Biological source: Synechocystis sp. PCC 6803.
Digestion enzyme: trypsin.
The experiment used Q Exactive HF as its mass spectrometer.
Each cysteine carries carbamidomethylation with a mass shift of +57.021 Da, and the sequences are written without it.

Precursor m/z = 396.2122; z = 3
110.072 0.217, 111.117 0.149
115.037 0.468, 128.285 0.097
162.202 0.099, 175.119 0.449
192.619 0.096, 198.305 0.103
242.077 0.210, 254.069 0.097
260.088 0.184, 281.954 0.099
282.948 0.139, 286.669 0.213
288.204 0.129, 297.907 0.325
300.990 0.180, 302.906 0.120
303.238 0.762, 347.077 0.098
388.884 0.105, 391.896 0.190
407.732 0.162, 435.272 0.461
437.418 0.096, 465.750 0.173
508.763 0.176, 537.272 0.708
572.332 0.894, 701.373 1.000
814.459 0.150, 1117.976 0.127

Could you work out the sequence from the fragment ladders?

Given a precursor m/z of 396.2122 and a charge of 3+, the neutral mass equals 1185.615 Da.

y series | from C-terminus | start H2O + H+ (19.018):
y1 175.119: +156.101 = R
y2 288.204: +113.085 = L/I
y3 435.272: +147.068 = F
y4 572.332: +137.060 = H
y5 701.373: +129.041 = E
y6 814.459: +113.086 = L/I
Remainder from the last y ion to MH+: 372.16 = a mass that would fit W + W

Sequence with mass gaps: [372.16 Da]LEHFLR. Mass does not tell L from I, so L stands for either.

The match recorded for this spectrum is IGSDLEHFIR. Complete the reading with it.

IGSD accounts for the 372.16 gap (calc. 372.164).
Total: 1185.614 Da calculated, 1185.615 Da from the precursor.

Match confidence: 0.99
Interpreted peaks:
110.07,imm(H)
175.12,y1
242.08,GSD-18 internal
260.09,GSD internal
286.67,y4^2
288.20,y2
407.73,y6^2
435.27,y3
508.76,y8^2
537.27,y9^2
572.33,y4
701.37,y5
814.46,y6